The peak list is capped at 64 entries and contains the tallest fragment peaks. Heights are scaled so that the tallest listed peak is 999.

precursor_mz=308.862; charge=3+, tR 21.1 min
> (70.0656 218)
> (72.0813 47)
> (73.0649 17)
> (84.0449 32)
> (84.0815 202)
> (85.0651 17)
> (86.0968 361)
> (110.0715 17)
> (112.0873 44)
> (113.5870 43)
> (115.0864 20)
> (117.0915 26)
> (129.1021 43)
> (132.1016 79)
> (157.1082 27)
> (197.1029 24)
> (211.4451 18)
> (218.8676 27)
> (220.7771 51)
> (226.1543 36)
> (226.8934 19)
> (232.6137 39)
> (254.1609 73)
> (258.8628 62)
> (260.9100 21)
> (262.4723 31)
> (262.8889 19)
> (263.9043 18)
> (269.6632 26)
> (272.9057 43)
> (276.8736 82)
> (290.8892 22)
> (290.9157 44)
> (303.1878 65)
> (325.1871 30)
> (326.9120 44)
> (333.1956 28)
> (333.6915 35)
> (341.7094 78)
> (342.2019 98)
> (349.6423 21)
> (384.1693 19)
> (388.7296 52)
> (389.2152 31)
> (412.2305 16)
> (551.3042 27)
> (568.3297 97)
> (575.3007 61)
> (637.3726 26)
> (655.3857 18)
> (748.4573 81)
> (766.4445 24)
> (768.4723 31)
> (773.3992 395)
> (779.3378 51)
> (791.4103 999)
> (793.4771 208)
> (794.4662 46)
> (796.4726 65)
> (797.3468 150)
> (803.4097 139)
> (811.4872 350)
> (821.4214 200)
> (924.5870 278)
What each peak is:
| m/z | ion |
|---|---|
| 86.0968 | imm. L/I |
| 70.0656 | imm. P |
| 793.4771 | b7+ |
| 84.0815 | imm. K-NH3 |
| 568.3297 | b5+ |
| 132.1016 | y1+ |
| 254.1609 | b2+ |
| 303.1878 | p-NH3+++ |
| 388.7296 | b7-NH3++ |
| 112.0873 | imm. R-NH3 |
| 768.4723 | y7+ |
| 333.1956 | b6++ |
| 551.3042 | b5-NH3+ |
| 412.2305 | b4+ |
First choice: RPASRPKL
Match confidence: probable, 95%
Chemical formula: C40H73N15O10
Monoisotopic mass: 923.5665 Da
Bonds covered: 6 of 7
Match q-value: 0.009
Protein's organism: Homo sapiens
Neutral mass: 923.564 Da

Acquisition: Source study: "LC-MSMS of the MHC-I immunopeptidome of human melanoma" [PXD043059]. Organism: Homo sapiens. Sample details: extract: MHC class I immunoprecipitated peptides. Enzyme: none (no digestion step). The instrument in this experiment was orbitrap.